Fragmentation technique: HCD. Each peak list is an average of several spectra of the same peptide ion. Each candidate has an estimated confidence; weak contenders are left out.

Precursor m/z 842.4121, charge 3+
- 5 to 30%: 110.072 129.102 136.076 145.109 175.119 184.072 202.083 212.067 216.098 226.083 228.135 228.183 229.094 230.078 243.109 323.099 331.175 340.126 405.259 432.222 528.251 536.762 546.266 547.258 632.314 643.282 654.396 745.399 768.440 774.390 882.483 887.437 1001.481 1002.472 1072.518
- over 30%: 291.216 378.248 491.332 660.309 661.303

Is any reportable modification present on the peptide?
Affirmative: an iTRAQ 4-plex tag on the N-terminus and an iTRAQ 4-plex tag on K20.

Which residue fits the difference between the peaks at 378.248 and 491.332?
Subtraction gives 113.084, which matches the residue mass of leucine or isoleucine (L/I) (113.084).

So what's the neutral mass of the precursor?
The m/z less the proton mass (1.00728), all multiplied by 3, is 2524.214 Da.

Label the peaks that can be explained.
291.22: y1 +K[iTRAQ4plex], 378.25: y2 +S, 491.33: y3 +I, 654.40: y4 +Y, 768.44: y5 +N, 882.48: y6 +N, 331.18: b2 +[iTRAQ4plex]-AD, 432.22: b3 +T, 546.27: b4 +N, 660.31: b5 +N, 887.44: b7 +IN, 1001.48: b8 +N, 1072.52: b9 +A, 528.25: b4-H2O, 643.28: b5-NH3, 632.31: a5, 216.10: TN internal, 228.14: NI internal, 229.09: NN internal, 243.11: QN internal, 136.08: Y immonium, 145.11: intact tag, 661.30: b5 13C, 1002.47: b8 13C

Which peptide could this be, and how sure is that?
[iTRAQ4plex]-ADTNNINNASQNNQNNYISK[iTRAQ4plex] (secure)

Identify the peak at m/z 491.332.
For m/z 491.332, the assignment is y3: the last 3 residues (ISK), charge 1+.

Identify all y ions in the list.
y1, y2, y3, y4, y5 and y6.